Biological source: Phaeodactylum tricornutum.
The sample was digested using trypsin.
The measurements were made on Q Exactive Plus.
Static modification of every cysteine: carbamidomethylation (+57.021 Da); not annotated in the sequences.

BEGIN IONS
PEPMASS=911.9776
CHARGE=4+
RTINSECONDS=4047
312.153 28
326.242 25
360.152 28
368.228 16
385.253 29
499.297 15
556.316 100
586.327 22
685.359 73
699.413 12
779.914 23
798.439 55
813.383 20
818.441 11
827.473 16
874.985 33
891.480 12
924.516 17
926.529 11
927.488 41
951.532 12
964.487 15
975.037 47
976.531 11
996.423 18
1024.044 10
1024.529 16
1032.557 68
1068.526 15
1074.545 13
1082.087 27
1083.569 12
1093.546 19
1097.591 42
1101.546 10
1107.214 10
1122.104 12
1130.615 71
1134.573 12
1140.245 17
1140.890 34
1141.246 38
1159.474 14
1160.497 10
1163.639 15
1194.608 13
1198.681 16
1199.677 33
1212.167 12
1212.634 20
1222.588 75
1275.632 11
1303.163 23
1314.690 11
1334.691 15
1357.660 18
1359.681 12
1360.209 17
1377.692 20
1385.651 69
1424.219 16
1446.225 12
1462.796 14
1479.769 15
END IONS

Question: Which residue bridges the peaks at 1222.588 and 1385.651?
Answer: The separation is 163.063, consistent with tyrosine (Y) at residue mass 163.063.

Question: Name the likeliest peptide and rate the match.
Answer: IIVVEAEHSDEYPVDTVIRPVADGLELEGNPIR
Est. probability: 99%

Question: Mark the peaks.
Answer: 312.15 [PVD internal]; 326.24 [b3]; 368.23 [y3-NH3]; 385.25 [y3]; 499.30 [y4]; 556.32 [y5]; 685.36 [y6]; 798.44 [y7]; 818.44 [y15²⁺]; 874.99 [y16²⁺]; 891.48 [b8]; 924.52 [y17²⁺]; 927.49 [y8]; 964.49 [y26³⁺]; 975.04 [y18²⁺]; 1024.04 [y19-NH3²⁺]; 1032.56 [y19²⁺]; 1074.55 [b19-H2O²⁺]; 1082.09 [y20²⁺]; 1093.55 [b10]; 1097.59 [y10]; 1107.21 [y30³⁺]; 1122.10 [y21-NH3²⁺]; 1130.62 [y21²⁺]; 1140.25 [y31³⁺]; 1194.61 [y11-H2O]; 1222.59 [b11]; 1303.16 [b24²⁺]; 1357.66 [a12]; 1359.68 [b25²⁺]; 1377.69 [y25²⁺]; 1385.65 [b12]; 1424.22 [b26²⁺]; 1446.23 [y26²⁺]; 1479.77 [y14]

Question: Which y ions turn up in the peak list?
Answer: y3, y4, y5, y6, y7, y8, y10, y14, y15, y16, y17, y18, y19, y20, y21, y25, y26, y30 and y31.

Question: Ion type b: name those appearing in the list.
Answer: b3, b8, b10, b11, b12, b24, b25 and b26.

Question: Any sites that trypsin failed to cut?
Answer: It has none.

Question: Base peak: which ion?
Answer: That peak, m/z 556.316, is y5: the last 5 residues (GNPIR), charge 1+.